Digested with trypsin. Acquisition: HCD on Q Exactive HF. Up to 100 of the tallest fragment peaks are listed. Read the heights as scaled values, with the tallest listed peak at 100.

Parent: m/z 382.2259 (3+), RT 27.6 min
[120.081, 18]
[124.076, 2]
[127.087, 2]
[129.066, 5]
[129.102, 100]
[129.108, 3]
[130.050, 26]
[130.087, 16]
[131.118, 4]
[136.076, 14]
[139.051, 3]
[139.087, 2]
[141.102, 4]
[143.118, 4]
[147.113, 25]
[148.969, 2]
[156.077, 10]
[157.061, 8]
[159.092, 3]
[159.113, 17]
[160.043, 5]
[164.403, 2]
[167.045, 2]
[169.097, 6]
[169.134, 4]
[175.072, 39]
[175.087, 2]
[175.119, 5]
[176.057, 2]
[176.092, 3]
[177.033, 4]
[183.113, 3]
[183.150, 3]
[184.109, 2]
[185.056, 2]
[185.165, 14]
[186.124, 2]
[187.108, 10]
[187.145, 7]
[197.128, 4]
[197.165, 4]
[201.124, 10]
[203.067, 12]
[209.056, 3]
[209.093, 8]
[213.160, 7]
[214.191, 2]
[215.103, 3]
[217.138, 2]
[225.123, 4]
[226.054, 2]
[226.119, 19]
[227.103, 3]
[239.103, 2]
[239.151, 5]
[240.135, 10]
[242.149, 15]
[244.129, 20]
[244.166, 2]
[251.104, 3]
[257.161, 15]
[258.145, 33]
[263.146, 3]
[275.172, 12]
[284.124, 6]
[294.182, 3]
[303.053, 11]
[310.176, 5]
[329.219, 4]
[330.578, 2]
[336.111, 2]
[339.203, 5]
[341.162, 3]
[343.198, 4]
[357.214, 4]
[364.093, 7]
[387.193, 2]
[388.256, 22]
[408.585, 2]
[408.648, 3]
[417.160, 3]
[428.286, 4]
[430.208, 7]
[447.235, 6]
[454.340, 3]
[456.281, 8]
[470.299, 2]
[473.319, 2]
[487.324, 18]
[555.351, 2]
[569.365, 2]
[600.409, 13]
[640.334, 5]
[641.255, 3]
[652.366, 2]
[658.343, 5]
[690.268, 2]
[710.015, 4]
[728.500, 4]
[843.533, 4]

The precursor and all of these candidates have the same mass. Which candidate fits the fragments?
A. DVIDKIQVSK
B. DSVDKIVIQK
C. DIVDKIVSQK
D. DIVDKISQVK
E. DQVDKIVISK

B fits best.

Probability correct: 0.99
Ion assignments: 129.102 = y1-H2O, 130.087 = y1-NH3, 147.113 = y1, 175.072 = a2, 185.056 = b2-H2O, 203.067 = b2, 244.166 = y4 2+, 257.161 = y2-H2O, 258.145 = y2-NH3, 275.172 = y2, 284.124 = b3-H2O, 343.198 = int(VDK), 357.214 = int(DKI), 388.256 = y3, 417.160 = b4, 454.340 = int(KIVI), 456.281 = int(VDKI), 470.299 = y4-NH3, 487.324 = y4, 600.409 = y5, 640.334 = b6-H2O, 658.343 = b6, 728.500 = y6, 843.533 = y7